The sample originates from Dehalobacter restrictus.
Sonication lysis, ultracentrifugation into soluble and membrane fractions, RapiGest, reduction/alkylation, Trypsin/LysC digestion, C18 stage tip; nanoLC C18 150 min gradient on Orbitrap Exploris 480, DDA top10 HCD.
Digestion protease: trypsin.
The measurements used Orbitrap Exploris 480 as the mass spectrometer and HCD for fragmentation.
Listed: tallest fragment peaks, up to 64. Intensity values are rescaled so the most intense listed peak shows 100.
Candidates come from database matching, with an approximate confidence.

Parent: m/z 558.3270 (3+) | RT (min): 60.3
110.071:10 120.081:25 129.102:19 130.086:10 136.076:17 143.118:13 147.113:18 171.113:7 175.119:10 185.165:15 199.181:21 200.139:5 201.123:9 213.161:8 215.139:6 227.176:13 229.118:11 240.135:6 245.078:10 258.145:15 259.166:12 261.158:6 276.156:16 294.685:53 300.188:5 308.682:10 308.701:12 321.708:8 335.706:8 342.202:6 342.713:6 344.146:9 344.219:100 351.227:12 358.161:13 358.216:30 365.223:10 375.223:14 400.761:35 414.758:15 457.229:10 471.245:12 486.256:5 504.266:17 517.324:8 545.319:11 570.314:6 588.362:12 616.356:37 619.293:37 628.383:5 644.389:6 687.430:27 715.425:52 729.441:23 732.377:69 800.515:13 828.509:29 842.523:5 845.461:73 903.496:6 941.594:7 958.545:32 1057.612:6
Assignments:
147.113  y1 +K
276.156  y2 +E
375.223  y3 +V
504.266  y4 +E
619.293  y5 +D
732.377  y6 +L
845.461  y7 +L
958.545  y8 +I
1057.612  y9 +V
545.319  b4
616.356  b5 +A
308.682  b5 2+
715.425  b6 +V
358.216  b6 2+
828.509  b7 +I
414.758  b7 2+
941.594  b8 +L
129.102  y1-H2O
130.086  y1-NH3
258.145  y2-H2O
486.256  y4-H2O
517.324  a4
588.362  a5
687.430  a6
800.515  a7
143.118  int(AV-CO)
171.113  int(AV)
185.165  int(VI-CO)
199.181  int(IL-CO)
201.123  int(LD-CO)
213.161  int(VI)
227.176  int(IL)
229.118  int(LD)
245.078  int(DE)
342.202  int(LLD)
344.146  int(DEV)
358.161  int(LDE)
457.229  int(LDEV)
471.245  int(LLDE)
136.076  immonium Y
Putative IDs: {"RKPYAVILLDEVEK": "secure"}
Mods: none
Elemental formula: C77H129N19O22
Theoretical neutral mass: 1671.9560 Da
Precursor mass error: +1.9 ppm
Explained intensity: 66%
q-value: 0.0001
Protein's organism: Dehalobacter restrictus